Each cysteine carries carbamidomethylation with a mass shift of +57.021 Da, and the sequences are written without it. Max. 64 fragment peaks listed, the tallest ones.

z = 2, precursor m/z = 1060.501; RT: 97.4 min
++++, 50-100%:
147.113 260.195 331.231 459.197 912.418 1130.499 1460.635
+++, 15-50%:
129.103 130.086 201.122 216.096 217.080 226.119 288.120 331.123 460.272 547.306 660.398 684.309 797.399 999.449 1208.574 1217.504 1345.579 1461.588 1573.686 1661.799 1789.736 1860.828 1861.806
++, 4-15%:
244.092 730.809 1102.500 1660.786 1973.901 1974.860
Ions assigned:
| m/z | ion |
|---|---|
| 147.113 | y1 +K |
| 260.195 | y2 +L |
| 331.231 | y3 +A |
| 460.272 | y4 +E |
| 547.306 | y5 +S |
| 660.398 | y6 +L |
| 1208.574 | y11 |
| 1661.799 | y15 |
| 459.197 | b3 +(ac)-MER |
| 684.309 | b5 +PQ |
| 797.399 | b6 +L |
| 912.418 | b7 +D |
| 999.449 | b8 +S |
| 1130.499 | b9 +M |
| 1217.504 | b10 +S |
| 1345.579 | b11 +Q |
| 1460.635 | b12 +D |
| 730.809 | b12 2+ |
| 1573.686 | b13 +L |
| 1789.736 | b15 +SE |
| 1860.828 | b16 +A |
| 1973.901 | b17 +L |
| 129.103 | y1-H2O |
| 130.086 | y1-NH3 |
| 1102.500 | a9 |
| 201.122 | int(LS) |
| 216.096 | int(SQ) |
| 217.080 | int(SE) |
| 226.119 | int(PQ) |
| 244.092 | int(QD) |
| 331.123 | int(SQD) |
Rank 1: (ac)-MERPQLDSMSQDLSEALK
Confidence: high
Modifications: acetylation on the N-terminus
Chemical formula: C87H146N24O33S2
Calculated mass: 2118.9926 Da
Intensity explained: 90%
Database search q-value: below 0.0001
Source protein: Heme oxygenase 1 (Hmox1, P06762)
Protein's organism: Rattus norvegicus
Measured neutral mass: 2118.987 Da

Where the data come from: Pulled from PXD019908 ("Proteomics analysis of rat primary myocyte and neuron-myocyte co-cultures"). The sample analysed here came from Rattus norvegicus. The study asks how sympathetic neurons affect cardiomyocyte network dynamics and conduction, using neonatal rat cardiomyocyte monocultures and sympathetic stellate neuron–cardiomyocyte co-cultures. Label-free proteomics compared co-cultures with myocyte monocultures. Only the co-culture runs are in this set. Protein digestion was performed with trypsin. For these measurements the instrument was Q Exactive.